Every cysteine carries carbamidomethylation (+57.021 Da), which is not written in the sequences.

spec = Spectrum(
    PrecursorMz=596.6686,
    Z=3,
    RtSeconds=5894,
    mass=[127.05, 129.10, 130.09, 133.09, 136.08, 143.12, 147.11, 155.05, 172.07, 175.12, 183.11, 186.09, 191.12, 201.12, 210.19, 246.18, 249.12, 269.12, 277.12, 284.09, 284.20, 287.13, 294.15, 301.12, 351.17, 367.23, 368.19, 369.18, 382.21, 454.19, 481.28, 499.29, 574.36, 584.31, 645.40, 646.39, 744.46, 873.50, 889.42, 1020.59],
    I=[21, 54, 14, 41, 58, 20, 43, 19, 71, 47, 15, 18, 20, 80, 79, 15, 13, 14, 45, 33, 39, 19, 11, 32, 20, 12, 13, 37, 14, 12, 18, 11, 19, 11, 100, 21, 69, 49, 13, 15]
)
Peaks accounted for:
* 147.11 = y1 +K
* 246.18 = y2 +V
* 574.36 = y5 +NTI
* 645.40 = y6 +A
* 744.46 = y7 +V
* 873.50 = y8 +E
* 1020.59 = y9 +F
* 172.07 = b2 +GN
* 301.12 = b3 +E
* 584.31 = b6 +LGI
* 129.10 = y1-H2O
* 130.09 = y1-NH3
* 155.05 = b2-NH3
* 284.09 = b3-NH3
* 454.19 = b5-NH3
* 186.09 = internal-AN
* 249.12 = internal-FE-CO
* 269.12 = internal-ANT-H2O
* 277.12 = internal-FE
* 284.20 = internal-LGI
* 287.13 = internal-ANT
Putative peptide: GNELGILAFEVANTIVK (prob. 99%)
Modified residues: none
Formula: C81H134N20O25
Calculated monoisotopic mass: 1786.9829 Da
Mass error: +0.6 ppm
Backbone bonds with an ion: 10 of 16
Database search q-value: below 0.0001
Precursor neutral mass: 1786.984 Da
Residues whose order the peaks leave open: G1-N2, L4-I6, L7-A8, N13-I15

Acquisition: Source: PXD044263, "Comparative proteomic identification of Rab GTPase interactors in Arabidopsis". Sample species: Arabidopsis thaliana. Recorded for this sample: strain: Col-0; material: roots; treatment: naphthyl acetic acid; dose: 5 µM; time: 3 days after treatment (17 days growth); medium: 0.3x Murashige and Skoog, 1% sucrose, liquid; extract: anti-GFP co-immunoprecipitation of crosslinked microsomes. Digestion protease: trypsin. The instrument used was Q Exactive.